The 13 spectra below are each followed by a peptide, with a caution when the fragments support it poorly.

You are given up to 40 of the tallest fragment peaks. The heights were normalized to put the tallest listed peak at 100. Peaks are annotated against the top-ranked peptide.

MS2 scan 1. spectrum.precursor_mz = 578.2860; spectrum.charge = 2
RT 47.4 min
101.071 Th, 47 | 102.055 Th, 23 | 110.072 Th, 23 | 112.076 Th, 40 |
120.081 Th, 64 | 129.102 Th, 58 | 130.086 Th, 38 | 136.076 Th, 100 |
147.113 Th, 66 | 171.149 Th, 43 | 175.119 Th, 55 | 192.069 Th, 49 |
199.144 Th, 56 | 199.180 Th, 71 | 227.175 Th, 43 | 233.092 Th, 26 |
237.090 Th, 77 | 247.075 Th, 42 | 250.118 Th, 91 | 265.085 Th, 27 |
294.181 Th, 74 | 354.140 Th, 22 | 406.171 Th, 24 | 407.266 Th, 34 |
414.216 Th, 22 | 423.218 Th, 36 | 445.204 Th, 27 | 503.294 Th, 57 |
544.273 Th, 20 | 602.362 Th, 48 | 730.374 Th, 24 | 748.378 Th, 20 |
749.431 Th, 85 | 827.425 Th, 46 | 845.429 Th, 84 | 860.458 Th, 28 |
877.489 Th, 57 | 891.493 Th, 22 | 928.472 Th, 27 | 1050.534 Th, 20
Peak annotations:
  237.090 a2
  294.181 y2
  147.113 y1
  120.081 immonium F
  129.102 y1-H2O
  101.071 immonium Q
  247.075 b2-H2O
  130.086 y1-NH3
  407.266 y3
  265.085 b2
  102.055 immonium E
  891.493 y7
ID: M(diox)TEQNIIFK
Est. probability: 0.90
Alternatives: nothing close
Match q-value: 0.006
Order taken from the database: M1-T2, E3-I6

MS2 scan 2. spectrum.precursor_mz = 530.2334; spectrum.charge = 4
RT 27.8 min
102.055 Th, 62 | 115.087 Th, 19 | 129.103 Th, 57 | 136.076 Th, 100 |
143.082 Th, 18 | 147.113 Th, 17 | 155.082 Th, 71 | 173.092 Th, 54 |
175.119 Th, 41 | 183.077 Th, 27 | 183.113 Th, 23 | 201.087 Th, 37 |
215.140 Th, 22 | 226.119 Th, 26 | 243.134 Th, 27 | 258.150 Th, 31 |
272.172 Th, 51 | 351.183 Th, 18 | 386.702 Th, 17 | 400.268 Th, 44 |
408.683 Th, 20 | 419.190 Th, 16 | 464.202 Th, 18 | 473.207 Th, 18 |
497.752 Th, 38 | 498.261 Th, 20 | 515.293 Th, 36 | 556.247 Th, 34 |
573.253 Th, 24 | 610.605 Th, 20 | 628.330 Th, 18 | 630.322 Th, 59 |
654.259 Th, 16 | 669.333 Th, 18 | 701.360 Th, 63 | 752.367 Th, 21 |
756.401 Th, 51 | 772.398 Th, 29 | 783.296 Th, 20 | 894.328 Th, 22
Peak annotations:
  136.076 immonium Y
  701.360 y6
  102.055 a1
  630.322 y5
  173.092 a2
  272.172 y2
  400.268 y3
  175.119 y1
  201.087 b2
  515.293 y4
  258.150 y4++
  772.398 y7
  183.077 b2-H2O
  573.253 y14+++
  498.261 y4-NH3
  115.087 int AA-CO
  143.082 int AA
  351.183 y6++
  386.702 y7++
ID: EAAEEDRNH(ox)DYAADDKPR
Est. probability: 0.65
Alternatives: none of these (0.35)

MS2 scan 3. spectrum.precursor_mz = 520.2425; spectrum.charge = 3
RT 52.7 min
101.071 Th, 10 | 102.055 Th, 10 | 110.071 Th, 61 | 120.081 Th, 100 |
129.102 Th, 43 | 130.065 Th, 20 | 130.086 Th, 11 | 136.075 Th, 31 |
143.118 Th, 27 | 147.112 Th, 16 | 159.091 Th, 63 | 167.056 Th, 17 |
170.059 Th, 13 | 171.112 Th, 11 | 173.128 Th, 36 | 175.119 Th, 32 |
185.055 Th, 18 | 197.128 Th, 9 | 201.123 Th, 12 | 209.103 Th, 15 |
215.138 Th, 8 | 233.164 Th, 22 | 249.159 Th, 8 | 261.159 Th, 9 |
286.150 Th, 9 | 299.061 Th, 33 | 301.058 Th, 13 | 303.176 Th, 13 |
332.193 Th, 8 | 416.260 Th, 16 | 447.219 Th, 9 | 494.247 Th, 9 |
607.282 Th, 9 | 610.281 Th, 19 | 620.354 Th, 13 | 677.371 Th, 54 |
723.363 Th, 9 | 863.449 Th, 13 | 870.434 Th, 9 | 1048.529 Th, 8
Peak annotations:
  120.081 immonium F
  159.091 immonium W
  110.071 immonium H
  677.371 y6
  175.119 y1
  233.164 int FI-CO
  416.260 y3
  620.354 y5
  863.449 y7
  303.176 y2
  101.071 immonium Q
  286.150 y2-NH3
  261.159 int FI
  1048.529 y9
ID: NN(deam)GSHNAWGGFIQR
Est. probability: 0.85
Alternatives: N(deam)NGSHNAWGGFIQR (0.10)
Order taken from the database: N1-H5, N6-A7, G10-F11

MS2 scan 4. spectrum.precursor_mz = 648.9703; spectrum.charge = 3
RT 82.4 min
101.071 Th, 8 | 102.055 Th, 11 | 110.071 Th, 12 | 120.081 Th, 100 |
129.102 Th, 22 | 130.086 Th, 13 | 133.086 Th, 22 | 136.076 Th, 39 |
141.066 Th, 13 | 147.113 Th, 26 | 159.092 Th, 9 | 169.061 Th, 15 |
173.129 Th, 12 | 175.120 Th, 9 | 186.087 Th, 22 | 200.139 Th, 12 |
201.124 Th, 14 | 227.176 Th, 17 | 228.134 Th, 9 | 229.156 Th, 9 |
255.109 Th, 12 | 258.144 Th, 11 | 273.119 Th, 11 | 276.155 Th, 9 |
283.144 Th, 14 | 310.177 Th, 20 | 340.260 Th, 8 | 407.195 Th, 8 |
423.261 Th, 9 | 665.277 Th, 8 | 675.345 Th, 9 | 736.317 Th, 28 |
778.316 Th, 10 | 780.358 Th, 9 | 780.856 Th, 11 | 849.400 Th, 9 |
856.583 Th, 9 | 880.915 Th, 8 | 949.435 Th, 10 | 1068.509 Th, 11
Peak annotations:
  120.081 immonium F
  736.317 y6
  147.113 y1
  186.087 b2
  129.102 y1-H2O
  169.061 b2-NH3
  201.124 int SL
  130.086 y1-NH3
  200.139 int VQ-CO
  255.109 b3-H2O
  173.129 int SL-CO
  780.856 y13++ isotope
  273.119 b3
  258.144 y2-H2O
  102.055 immonium E
  949.435 b9
  780.358 y13++
  276.155 y2
  849.400 y7
  228.134 int VQ
  665.277 y5
  407.195 y3
  101.071 immonium Q
ID: ANSLVQEANFLAEEMEK, carrying a sodium ion in place of a proton (+21.982 Da) at an undetermined site
Est. probability: 0.90
Alternatives: nothing close

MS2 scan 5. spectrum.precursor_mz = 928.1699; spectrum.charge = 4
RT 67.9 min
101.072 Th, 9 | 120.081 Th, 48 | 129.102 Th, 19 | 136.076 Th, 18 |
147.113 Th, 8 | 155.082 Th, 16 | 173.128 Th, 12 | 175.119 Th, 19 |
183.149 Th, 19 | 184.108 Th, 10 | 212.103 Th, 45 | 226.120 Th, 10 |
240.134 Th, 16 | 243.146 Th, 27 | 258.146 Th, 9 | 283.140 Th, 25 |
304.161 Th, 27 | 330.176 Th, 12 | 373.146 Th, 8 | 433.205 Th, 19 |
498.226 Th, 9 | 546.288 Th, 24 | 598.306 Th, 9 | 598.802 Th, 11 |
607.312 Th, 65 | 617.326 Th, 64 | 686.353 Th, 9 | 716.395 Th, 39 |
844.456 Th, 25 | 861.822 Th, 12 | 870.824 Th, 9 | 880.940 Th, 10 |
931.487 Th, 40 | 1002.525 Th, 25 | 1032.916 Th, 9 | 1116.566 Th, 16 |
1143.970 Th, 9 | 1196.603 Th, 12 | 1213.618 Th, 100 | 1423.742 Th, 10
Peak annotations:
  1213.618 y11
  607.312 y11++
  617.326 y5
  120.081 immonium F
  212.103 int PN
  931.487 y8
  716.395 y6
  304.161 y2
  1002.525 y9
  844.456 y7
  283.140 int PNA
  546.288 y4
  175.119 y1
  433.205 y3
  1116.566 y10
  240.134 b2-H2O
  155.082 int GP
  861.822 b15-H2O++
  598.802 y11-NH3++
  184.108 int PN-CO
  101.072 immonium Q
  598.306 y11-H2O++
  258.146 b2
  1032.916 b19-H2O++
  1143.970 b21++
  870.824 b15++
ID: EKS(ph)PTKEAEAEDDDDLAGTFGPLPNASQVALEER
Est. probability: 0.75
Alternatives: EKSPT(ph)KEAEAEDDDDLAGTFGPLPNASQVALEER (0.10); none of these (0.15)

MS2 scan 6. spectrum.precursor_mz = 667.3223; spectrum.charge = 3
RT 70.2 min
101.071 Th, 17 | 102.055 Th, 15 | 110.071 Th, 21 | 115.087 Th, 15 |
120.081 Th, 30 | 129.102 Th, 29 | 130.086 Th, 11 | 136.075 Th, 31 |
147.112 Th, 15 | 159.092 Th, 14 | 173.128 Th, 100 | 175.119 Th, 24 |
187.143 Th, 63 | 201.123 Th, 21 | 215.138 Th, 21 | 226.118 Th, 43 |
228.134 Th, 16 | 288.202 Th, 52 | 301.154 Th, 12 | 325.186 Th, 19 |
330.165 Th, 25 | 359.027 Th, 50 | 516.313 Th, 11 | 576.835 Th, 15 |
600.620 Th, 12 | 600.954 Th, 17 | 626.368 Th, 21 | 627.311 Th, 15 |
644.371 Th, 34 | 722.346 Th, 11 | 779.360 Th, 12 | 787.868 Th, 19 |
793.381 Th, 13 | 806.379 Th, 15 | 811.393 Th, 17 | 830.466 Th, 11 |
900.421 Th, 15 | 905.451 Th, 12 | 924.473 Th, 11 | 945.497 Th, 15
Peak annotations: none
ID: unknown

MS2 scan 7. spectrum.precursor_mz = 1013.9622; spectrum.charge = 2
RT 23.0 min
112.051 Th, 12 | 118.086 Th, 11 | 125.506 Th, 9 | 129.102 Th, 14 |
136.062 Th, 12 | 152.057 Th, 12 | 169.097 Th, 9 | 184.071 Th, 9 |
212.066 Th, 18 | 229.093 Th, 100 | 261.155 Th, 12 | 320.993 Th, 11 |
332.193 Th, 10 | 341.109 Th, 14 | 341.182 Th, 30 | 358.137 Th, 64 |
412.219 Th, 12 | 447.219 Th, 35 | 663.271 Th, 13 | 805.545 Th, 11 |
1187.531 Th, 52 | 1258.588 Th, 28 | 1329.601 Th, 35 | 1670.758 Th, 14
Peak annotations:
  229.093 b2
  358.137 b3
  1187.531 y11
  1329.601 y13
  447.219 y4
  341.182 int PATA
  1258.588 y12
  212.066 b2-NH3
  129.102 y1-H2O
  341.109 b3-NH3
  261.155 y2
  412.219 int PATAA
  332.193 y3
  169.097 int PA
ID: NNEPATAAAGQNQANQN(deam)ANK
Est. probability: 0.75
Alternatives: NNEPATAAAGQN(deam)QANQNANK (0.05); none of these (0.20)

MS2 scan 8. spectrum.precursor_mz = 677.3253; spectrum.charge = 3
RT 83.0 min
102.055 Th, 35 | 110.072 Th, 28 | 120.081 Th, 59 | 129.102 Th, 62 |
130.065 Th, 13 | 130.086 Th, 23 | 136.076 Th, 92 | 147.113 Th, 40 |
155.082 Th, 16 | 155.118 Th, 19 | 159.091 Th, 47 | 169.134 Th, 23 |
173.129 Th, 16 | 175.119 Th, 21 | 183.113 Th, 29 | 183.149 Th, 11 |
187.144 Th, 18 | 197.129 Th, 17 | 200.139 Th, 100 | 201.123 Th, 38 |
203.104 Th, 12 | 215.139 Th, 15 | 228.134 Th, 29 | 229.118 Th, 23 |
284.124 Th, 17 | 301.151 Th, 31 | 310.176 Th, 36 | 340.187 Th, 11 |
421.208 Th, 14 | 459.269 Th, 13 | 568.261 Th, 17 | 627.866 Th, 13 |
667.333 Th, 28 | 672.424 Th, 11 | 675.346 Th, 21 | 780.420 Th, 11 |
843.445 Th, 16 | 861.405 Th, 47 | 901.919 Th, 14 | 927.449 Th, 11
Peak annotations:
  200.139 a2
  136.076 immonium Y
  129.102 y1-H2O
  147.113 y1
  310.176 y2
  102.055 immonium E
  228.134 b2
  667.333 y5
  130.086 y1-NH3
  568.261 y4
  421.208 y3-H2O
  901.919 y15++
  780.420 y6
ID: NLDLDTLNVDDIVEEYK, carrying a sodium ion in place of a proton (+21.982 Da) at an undetermined site
Est. probability: 0.40
Alternatives: none of these (0.60)

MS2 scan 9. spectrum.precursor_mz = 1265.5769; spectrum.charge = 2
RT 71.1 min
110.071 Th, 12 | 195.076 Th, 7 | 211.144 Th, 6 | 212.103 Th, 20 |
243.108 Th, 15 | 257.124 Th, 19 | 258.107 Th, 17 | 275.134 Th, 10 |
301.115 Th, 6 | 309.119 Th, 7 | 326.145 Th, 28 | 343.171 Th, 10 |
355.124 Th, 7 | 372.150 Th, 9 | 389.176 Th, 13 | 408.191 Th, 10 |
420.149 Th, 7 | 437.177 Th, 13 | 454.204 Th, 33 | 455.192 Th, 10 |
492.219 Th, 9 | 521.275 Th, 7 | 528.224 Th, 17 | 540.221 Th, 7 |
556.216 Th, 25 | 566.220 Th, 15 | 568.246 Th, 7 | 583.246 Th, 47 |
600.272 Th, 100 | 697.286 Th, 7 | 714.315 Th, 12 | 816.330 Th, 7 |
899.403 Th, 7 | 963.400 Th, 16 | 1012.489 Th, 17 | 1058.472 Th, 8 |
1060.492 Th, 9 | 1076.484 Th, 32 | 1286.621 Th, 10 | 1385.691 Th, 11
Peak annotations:
  600.272 y5
  583.246 y5-NH3
  454.204 int PNNQ
  1076.484 b9
  326.145 int NPN
  556.216 b5
  212.103 int NP
  257.124 y2-H2O
  258.107 y2-NH3
  528.224 a5
  1012.489 b9-CH4SO
  963.400 b8
  243.108 int NQ
  389.176 y3
  110.071 immonium H
  714.315 y6
  1385.691 b12
  408.191 int PYF
  275.134 y2
  1286.621 b11
  372.150 y3-NH3
  492.219 b5-CH4SO
  1058.472 b9-H2O
  816.330 b7
  521.275 int PYFL
  697.286 y6-NH3
  899.403 b8-CH4SO
  211.144 int LP
  301.115 int N(deam)GQ
ID: EAM(ox)AHPYFLPIVN(deam)GQMNPNNQQ
Est. probability: 0.75
Alternatives: EAMAH(ox)PYFLPIVN(deam)GQMNPNNQQ (0.10); none of these (0.15)

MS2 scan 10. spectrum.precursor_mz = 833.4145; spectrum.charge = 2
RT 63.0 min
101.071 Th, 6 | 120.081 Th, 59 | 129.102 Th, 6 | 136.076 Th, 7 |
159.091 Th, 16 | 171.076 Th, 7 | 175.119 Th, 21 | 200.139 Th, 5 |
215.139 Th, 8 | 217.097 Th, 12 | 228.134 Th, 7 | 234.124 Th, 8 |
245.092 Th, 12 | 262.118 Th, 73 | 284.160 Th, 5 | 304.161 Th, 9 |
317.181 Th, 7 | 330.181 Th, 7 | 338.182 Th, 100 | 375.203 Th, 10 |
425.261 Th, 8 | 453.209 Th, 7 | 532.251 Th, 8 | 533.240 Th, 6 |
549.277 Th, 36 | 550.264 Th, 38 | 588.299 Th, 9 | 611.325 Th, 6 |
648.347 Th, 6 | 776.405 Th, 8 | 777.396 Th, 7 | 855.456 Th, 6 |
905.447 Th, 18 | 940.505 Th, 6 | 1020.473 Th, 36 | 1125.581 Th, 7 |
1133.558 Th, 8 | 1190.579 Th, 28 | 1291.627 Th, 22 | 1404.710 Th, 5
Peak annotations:
  338.182 y2
  262.118 b2
  120.081 immonium F
  549.277 y4
  1020.473 y8
  1190.579 y10
  1291.627 y11
  175.119 y1
  905.447 y7
  245.092 b2-NH3
  375.203 b3
  776.405 y6
  1133.558 y9
  234.124 a2
  532.251 y4-NH3
  215.139 int LT
  228.134 int NL
  136.076 immonium Y
  648.347 y5
  101.071 immonium Q
  200.139 int NL-CO
  1404.710 y12
ID: FNLTGLN(deam)EQVPNYR
Est. probability: 0.98
Alternatives: nothing close
Order taken from the database: F1-N2, P11-N12

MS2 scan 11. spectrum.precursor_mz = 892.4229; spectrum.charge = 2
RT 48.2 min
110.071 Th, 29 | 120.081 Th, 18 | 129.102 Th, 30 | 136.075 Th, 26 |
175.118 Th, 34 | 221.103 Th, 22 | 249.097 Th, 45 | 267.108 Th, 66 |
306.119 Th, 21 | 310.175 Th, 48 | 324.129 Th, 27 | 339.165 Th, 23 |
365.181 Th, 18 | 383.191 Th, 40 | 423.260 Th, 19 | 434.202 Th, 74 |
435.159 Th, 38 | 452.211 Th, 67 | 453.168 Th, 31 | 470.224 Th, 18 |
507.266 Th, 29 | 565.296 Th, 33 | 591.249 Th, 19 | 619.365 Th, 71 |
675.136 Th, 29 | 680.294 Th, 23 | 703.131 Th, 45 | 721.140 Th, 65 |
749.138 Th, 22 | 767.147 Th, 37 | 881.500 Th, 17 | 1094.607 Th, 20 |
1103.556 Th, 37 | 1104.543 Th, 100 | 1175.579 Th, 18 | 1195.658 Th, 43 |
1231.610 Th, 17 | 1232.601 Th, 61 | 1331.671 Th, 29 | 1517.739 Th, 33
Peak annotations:
  1104.543 y10
  267.108 b2
  1232.601 y12
  249.097 b2-H2O
  435.159 b4-H2O
  175.118 y1
  1517.739 y15
  453.168 b4
  1331.671 y13
  110.071 immonium H
  507.266 y4
  324.129 b3
  680.294 b7
  306.119 b3-H2O
  591.249 b6-H2O
  1175.579 y11
  120.081 immonium F
ID: EHGEVGAPSANLN(deam)NAFR
Est. probability: 0.70
Alternatives: EHGEVGAPSAN(deam)LNNAFR (0.20)

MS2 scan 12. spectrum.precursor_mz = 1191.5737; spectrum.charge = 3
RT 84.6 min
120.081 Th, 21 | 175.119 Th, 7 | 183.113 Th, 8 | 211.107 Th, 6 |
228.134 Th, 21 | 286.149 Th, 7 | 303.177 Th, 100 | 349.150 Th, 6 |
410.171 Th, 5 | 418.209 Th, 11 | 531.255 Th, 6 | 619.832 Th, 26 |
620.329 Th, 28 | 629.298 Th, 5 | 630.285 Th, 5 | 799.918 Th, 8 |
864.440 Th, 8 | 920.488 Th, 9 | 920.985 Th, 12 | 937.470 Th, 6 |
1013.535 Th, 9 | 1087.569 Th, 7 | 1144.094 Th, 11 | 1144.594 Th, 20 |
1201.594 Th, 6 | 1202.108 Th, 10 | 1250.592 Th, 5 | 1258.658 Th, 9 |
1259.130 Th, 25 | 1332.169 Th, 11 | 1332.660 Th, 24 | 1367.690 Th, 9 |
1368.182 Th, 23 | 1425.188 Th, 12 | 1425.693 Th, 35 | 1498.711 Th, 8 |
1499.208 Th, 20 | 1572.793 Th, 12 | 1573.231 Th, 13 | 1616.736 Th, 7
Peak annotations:
  303.177 y2
  1425.693 y26++
  620.329 y11++
  1259.130 y23++
  1332.660 y24++
  1368.182 y25++
  228.134 b2
  120.081 immonium F
  1144.594 y21++
  1499.208 y27++
  920.985 y17++
  418.209 y3
  1202.108 y22++
  864.440 y16++
  175.119 y1
  286.149 y2-NH3
  1087.569 y20++
  211.107 b2-NH3
  349.150 int NSF
  630.285 y5
  410.171 int FFD
ID: LNNSFFDAFNDNFSVIQSSSVPTGVVRPN(deam)DQR
Est. probability: 0.55
Alternatives: LNNSFFDAFNDNFSVIQ(deam)SSSVPTGVVRPNDQR (0.20); LNNSFFDAFNDN(deam)FSVIQSSSVPTGVVRPNDQR (0.10); LNNSFFDAFN(deam)DNFSVIQSSSVPTGVVRPNDQR (0.05)

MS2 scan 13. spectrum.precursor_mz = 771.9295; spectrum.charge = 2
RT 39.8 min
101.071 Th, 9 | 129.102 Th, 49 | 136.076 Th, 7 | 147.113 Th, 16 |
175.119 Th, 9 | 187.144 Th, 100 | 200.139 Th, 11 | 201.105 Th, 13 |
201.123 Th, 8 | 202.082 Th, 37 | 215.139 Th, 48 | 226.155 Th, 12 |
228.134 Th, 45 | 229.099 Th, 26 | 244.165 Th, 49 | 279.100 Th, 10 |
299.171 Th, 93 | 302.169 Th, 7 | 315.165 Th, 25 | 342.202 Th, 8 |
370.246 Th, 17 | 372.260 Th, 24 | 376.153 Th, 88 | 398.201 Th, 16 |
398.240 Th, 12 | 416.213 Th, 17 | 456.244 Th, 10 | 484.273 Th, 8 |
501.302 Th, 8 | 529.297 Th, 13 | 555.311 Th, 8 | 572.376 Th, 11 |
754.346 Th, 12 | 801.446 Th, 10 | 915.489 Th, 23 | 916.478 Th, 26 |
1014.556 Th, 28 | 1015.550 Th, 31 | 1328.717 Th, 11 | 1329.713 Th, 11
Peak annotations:
  187.144 a2
  244.165 y2
  129.102 y1-H2O
  215.139 b2
  1015.550 y9 isotope
  1014.556 y9
  315.165 int LSN
  372.260 y3
  915.489 y8
  416.213 b4
  398.201 b4-H2O
  147.113 y1
  529.297 b5
  226.155 y2-H2O
  572.376 y5
  1329.713 y12 isotope
  1328.717 y12
  801.446 y7
  501.302 a5
  302.169 b3
ID: TLSNIVNNN(deam)SIKPK
Est. probability: 0.60
Alternatives: TLSNIVNN(deam)NSIKPK (0.35)

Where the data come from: Sampled organism(s): Drosophila melanogaster. Digestion enzyme: trypsin. MS instrument: Q Exactive | fragmentation: HCD.